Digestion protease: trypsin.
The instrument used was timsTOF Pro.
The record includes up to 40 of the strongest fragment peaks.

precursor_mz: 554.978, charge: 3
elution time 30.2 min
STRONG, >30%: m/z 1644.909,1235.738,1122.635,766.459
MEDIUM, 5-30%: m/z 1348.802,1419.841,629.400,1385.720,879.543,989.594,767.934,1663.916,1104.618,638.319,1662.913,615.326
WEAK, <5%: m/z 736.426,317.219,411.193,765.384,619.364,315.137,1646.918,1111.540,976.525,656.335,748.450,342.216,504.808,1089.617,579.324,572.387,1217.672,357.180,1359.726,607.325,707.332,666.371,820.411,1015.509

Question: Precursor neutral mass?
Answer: (m/z − 1.00728) × 3 = 1661.912 Da.

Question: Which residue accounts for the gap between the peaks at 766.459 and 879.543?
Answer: Observed 113.084, residue mass 113.084, matched to leucine or isoleucine (L/I).

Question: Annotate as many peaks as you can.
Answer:
317.22 y3
572.39 y6
629.40 y7
766.46 y8
879.54 y9
1122.64 y11
1348.80 y13
1419.84 y14
767.93 y15 2+
656.34 b6
1104.62 y11-H2O
411.19 b4-NH3
638.32 b6-H2O
615.33 b12-H2O 2+
1385.72 b14-H2O
357.18 internal LDQ

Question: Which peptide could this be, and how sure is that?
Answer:
* QDALLDQIHGGVVGLK | very strong

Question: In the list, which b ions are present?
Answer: b6.

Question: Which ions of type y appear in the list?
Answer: y3, y6, y7, y8, y9, y11, y13, y14 and y15.

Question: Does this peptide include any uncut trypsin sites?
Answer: No missed cleavages.